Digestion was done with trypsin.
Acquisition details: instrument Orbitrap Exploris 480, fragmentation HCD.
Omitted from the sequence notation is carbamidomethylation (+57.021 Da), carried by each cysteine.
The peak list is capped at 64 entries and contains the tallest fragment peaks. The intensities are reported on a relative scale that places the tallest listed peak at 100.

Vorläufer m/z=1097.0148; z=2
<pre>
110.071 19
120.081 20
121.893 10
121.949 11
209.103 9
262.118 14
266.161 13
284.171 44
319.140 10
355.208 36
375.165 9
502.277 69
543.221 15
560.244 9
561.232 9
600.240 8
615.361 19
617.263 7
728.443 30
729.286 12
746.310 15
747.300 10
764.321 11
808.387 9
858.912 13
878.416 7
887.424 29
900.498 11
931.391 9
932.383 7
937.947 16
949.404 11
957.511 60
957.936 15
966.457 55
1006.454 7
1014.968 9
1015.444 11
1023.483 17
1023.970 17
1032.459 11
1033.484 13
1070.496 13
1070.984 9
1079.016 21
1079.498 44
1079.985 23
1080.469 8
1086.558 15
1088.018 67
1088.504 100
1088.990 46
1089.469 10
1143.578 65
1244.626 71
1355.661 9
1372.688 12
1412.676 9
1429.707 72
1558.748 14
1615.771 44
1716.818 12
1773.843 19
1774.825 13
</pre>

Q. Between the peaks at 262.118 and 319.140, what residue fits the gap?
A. The gap equals 57.022 and corresponds to glycine (G), which has a residue mass of 57.021.

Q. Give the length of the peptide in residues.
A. 22 amino acid residues.

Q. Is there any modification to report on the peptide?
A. No.

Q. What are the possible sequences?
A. FNGTGTGEGQTGEGGDLIFAHK, probability 0.99

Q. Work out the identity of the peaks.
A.
mz,ion
284.17,y2 +HK
355.21,y3 +A
502.28,y4 +F
615.36,y5 +I
728.44,y6 +L
900.50,y8 +GD
957.51,y9 +G
1086.56,y10 +E
1143.58,y11 +G
1244.63,y12 +T
1372.69,y13 +Q
1429.71,y14 +G
1558.75,y15 +E
1615.77,y16 +G
808.39,y16++
1716.82,y17 +T
858.91,y17++
1773.84,y18 +G
887.42,y18++
937.95,y19++ +T
966.46,y20++ +G
1023.48,y21++ +N
262.12,b2 +FN
319.14,b3 +G
764.32,b8
949.40,b10 +GQ
1023.97,b21++
266.16,y2-H2O
1355.66,y13-NH3
1412.68,y14-NH3
878.42,y18-H2O++
957.94,y20-NH3++
560.24,b6-H2O
561.23,b6-NH3
617.26,b7-H2O
746.31,b8-H2O
747.30,b8-NH3
931.39,b10-H2O
932.38,b10-NH3
1015.44,b21-NH3++
1088.02,parent-H2O++
1088.50,parent-NH3++
209.10,internal AH
110.07,imm H
120.08,imm F

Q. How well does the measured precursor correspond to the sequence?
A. Using the theoretical m/z of 1097.0140, one obtains an error of +0.7 ppm.

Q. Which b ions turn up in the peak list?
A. b2, b3, b8, b10 and b21.

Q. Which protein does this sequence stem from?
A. DUF1080 domain-containing protein (DW712_22005, A0A414L092, Bacteroides intestinalis), residues 96 to 117 (shared; other genes: 1).